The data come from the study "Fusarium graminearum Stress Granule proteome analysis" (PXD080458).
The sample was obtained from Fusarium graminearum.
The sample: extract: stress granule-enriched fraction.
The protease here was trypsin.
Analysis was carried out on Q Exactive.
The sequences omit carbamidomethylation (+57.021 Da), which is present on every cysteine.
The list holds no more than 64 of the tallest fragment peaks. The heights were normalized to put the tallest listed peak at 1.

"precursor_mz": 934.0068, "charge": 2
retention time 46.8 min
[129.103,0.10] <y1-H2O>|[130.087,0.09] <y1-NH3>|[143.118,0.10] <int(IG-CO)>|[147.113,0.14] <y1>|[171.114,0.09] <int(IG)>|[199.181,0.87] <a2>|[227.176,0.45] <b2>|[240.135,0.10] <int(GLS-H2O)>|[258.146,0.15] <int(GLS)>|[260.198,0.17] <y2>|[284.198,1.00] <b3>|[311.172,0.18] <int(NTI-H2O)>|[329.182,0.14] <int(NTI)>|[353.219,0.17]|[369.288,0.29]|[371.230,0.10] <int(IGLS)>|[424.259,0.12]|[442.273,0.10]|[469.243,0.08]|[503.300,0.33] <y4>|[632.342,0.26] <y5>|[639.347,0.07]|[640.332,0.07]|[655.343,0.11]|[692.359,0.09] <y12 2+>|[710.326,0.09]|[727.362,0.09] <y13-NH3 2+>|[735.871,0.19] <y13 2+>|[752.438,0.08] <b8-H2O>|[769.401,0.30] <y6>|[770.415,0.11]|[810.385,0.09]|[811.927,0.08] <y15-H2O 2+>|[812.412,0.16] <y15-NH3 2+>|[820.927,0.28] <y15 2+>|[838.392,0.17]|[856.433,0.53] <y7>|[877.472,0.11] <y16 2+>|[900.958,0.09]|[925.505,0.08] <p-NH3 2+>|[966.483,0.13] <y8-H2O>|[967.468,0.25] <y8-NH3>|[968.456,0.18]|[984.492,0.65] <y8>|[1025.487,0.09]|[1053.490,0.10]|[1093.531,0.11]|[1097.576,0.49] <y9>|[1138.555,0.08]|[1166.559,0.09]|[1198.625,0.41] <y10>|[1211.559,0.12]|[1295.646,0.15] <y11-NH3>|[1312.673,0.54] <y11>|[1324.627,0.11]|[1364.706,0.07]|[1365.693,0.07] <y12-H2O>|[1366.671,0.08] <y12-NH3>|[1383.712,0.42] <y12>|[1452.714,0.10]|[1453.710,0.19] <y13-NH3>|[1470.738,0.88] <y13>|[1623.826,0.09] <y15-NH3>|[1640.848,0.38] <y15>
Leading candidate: LIGLSANTIQSHEGWIK [confident, 99%]
Mods: none; Mass error: -0.5 ppm; Share of listed intensity explained: 81%; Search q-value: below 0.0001; Protein match: Thioredoxin domain-containing protein (FUG_LOCUS343290, A0A4E9EDH4); Taxon: Gibberella zeae; Order not fixed by the main ion series: G14-W15